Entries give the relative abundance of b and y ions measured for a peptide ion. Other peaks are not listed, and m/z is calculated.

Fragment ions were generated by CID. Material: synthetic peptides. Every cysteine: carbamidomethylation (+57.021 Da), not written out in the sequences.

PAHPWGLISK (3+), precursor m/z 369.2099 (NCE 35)
• 147.1128/2 <y1>
• 169.0972/1 <b2>
• 234.1448/2 <y2>
• 295.1477/7 <b5++>
• 306.1561/18 <b3>
• 323.6584/2 <b6++>
• 347.2289/3 <y3>
• 352.2105/4 <y6++>
• 380.2005/1 <b7++>
• 400.7369/100 <y7++>
• 403.2088/1 <b4>
• 436.7425/2 <b8++>
• 460.3130/2 <y4>
• 469.2664/2 <y8++>
• 480.2585/2 <b9++>
• 504.7849/4 <y9++>
• 517.3344/13 <y5>
• 703.4138/3 <y6>
• 759.3937/2 <b7>
• 800.4665/1 <y7>

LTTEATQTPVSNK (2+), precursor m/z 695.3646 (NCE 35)
• 215.1390/2 <b2>
• 261.1557/6 <y2>
• 348.1878/35 <y3>
• 445.2293/8 <b4>
• 447.2562/2 <y4>
• 516.2664/13 <b5>
• 537.7749/1 <y10++>
• 544.3090/96 <y5>
• 588.2988/42 <y11++>
• 617.3141/9 <b6>
• 638.8226/6 <y12++>
• 645.3566/100 <y6>
• 745.3727/35 <b7>
• 773.4152/31 <y7>
• 846.4203/33 <b8>
• 874.4629/75 <y8>
• 945.5000/42 <y9>
• 1042.5415/26 <b10>
• 1074.5426/13 <y10>
• 1129.5735/6 <b11>
• 1175.5902/16 <y11>
• 1243.6165/6 <b12>

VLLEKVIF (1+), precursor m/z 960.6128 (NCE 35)
• 326.2438/2 <b3>
• 455.2864/7 <b4>
• 506.3337/3 <y4>
• 583.3813/21 <b5>
• 635.3763/1 <y5>
• 682.4498/82 <b6>
• 748.4603/2 <y6>
• 795.5339/100 <b7>